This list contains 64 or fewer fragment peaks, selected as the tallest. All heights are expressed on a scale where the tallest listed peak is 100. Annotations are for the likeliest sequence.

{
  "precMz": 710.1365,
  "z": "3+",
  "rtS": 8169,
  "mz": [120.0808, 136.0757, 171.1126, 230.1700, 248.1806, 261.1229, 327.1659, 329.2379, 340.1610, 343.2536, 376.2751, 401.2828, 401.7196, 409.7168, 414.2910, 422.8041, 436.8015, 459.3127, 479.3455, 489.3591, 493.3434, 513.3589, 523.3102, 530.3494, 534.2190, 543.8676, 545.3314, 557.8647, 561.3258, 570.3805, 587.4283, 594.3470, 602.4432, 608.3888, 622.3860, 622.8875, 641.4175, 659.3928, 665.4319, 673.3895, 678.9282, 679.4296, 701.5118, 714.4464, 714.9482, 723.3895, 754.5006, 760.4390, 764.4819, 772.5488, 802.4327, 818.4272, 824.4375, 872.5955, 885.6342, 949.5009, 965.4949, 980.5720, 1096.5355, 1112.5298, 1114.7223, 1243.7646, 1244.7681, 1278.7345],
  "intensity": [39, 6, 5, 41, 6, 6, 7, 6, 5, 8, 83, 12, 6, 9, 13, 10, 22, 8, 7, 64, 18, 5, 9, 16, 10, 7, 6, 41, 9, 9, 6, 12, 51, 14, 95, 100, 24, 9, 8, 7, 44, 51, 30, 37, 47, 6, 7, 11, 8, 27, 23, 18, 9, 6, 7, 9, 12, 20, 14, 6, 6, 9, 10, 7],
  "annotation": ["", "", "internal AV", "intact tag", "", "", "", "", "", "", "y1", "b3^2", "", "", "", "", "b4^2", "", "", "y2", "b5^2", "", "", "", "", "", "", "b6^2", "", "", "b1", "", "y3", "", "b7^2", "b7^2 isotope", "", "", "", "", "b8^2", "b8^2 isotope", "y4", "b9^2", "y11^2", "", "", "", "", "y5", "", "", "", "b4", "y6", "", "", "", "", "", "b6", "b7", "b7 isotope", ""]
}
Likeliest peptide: (tmt)-K(tmt)ITALEELAVIIK(tmt), probability 0.99
Modifications: a TMT 6/10/11-plex tag on the N-terminus, a TMT 6/10/11-plex tag on K1 and a TMT 6/10/11-plex tag on K13; Chemical formula: C91[13C]12H181N18[15N]3O25; Theoretical neutral mass: 2127.3851 Da; Error: +1.2 ppm; Intensity explained: 65%; Cleavages seen: 12 of 12; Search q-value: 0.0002

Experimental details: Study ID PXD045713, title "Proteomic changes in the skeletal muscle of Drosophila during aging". Derived from Drosophila melanogaster. Protein cleavage by trypsin. Instrument = Orbitrap Fusion; fragmentation = HCD.